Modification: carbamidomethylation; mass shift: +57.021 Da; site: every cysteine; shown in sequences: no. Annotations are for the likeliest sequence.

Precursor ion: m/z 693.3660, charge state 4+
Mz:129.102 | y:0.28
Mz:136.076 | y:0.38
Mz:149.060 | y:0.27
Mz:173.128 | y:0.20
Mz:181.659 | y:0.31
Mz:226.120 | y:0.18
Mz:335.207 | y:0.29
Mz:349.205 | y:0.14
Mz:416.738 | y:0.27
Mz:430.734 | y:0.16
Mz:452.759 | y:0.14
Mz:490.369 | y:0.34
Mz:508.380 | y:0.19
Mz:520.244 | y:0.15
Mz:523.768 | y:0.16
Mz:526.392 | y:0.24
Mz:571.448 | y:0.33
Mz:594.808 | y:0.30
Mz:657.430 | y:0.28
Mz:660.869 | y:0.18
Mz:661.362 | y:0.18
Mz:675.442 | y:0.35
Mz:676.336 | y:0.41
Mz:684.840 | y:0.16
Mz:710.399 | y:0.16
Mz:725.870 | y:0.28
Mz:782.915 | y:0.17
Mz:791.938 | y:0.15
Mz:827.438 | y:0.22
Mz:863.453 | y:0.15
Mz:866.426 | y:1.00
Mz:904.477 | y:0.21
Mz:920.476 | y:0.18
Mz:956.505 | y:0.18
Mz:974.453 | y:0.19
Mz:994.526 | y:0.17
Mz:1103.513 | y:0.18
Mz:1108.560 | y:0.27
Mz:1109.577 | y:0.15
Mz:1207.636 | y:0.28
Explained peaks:
129.102	y1-H2O
136.076	immonium Y
349.205	b6++
430.734	b7++
523.768	b9++
594.808	b11++
660.869	y12++
676.336	b12++
710.399	y13++
725.870	b13++
782.915	y14-H2O++
791.938	y14++
827.438	y15++
866.426	y8
920.476	y17++
994.526	y9
1108.560	y10
1207.636	y11
Possible identities:
* SRKPEVYADAAYVIVNKPATEYTGK [confident]
Formula: C125H196N32O39 | Theoretical neutral mass: 2769.4337 Da | Error: +0.4 ppm | Intensity explained: 50% | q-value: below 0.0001 | Precursor neutral mass: 2769.435 Da | Order not fixed by the main ion series: S1-V6, P18-K25

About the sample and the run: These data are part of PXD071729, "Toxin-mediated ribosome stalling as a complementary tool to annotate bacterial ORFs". The sample is from Mycobacterium tuberculosis H37Rv. Proteolytic enzyme: trypsin. Instrument of acquisition: Orbitrap Eclipse.